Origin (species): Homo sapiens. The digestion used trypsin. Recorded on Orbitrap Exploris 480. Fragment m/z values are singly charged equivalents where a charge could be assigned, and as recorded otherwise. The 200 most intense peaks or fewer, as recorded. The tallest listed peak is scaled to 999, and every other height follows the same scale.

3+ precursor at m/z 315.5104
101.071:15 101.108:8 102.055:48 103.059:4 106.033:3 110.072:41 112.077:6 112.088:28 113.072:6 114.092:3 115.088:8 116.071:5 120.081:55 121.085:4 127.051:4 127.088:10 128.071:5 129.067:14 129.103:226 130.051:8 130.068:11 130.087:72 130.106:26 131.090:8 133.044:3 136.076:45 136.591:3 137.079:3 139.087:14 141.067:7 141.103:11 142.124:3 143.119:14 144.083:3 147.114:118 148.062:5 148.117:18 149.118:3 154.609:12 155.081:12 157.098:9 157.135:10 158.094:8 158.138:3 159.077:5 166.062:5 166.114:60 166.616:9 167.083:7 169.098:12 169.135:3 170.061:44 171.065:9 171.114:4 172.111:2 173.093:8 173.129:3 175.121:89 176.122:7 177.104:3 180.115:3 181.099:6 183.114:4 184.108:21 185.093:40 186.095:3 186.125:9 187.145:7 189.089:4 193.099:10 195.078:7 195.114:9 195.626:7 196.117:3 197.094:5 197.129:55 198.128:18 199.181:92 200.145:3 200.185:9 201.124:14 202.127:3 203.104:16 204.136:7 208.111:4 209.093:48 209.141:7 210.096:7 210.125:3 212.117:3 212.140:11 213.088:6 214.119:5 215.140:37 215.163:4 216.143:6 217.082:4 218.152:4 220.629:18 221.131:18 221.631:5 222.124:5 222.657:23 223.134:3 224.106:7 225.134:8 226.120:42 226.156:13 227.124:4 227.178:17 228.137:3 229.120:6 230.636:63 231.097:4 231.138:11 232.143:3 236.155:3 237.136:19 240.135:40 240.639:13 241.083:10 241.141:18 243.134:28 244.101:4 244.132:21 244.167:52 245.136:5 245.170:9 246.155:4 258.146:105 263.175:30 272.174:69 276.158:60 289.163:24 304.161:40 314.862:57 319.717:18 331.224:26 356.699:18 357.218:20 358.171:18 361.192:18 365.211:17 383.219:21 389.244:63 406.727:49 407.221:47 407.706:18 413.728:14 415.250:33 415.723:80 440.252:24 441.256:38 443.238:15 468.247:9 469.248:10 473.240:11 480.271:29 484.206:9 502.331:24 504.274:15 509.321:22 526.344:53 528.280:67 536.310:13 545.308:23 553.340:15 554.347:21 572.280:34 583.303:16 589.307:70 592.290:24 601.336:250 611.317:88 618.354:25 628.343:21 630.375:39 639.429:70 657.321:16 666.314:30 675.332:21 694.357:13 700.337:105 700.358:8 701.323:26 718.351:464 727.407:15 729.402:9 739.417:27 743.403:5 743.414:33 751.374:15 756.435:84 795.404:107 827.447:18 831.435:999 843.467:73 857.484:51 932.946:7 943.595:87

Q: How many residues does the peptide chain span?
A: Its length is 7 residues.

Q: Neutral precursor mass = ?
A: Computed: 943.509 Da. Method: (m/z − 1.00728) × 3.

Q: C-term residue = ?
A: R, that is, arginine.

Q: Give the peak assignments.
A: y1 (175.121) | y2 (331.224) | y2²⁺ (166.114) | y3²⁺ (230.636) | y4 (589.307) | y5 (718.351) | y6 (831.435) | b2 (227.178) | y1-NH3 (158.094) | y3-NH3 (443.238) | y3-NH3²⁺ (222.124) | y4-NH3 (572.280) | y5-H2O (700.337) | y5-NH3 (701.323) | y6-H2O²⁺ (407.221) | y6-NH3²⁺ (407.706) | a2 (199.181) | E immonium (102.055) | R-NH3 immonium (112.088) | E immonium iso1 (103.059) | y2²⁺ iso1 (166.616) | y1 iso1 (176.122) | a2 iso1 (200.185) | y3²⁺ iso1 (231.138)

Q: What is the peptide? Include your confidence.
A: LLEEERR
Match confidence: 0.99
Lower-ranked matches: none in contention

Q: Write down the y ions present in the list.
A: y1, y2, y3, y4, y5 and y6.

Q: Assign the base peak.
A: That peak, m/z 831.435, is y6: the last 6 residues (LEEERR), charge 1+.

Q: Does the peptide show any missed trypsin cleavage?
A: 1 left uncut: after R6.

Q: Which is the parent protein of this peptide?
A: Protein PRRC2B (PRRC2B, Q5JSZ5), residues 1573 to 1579 (other genes whose proteins hold it: 1).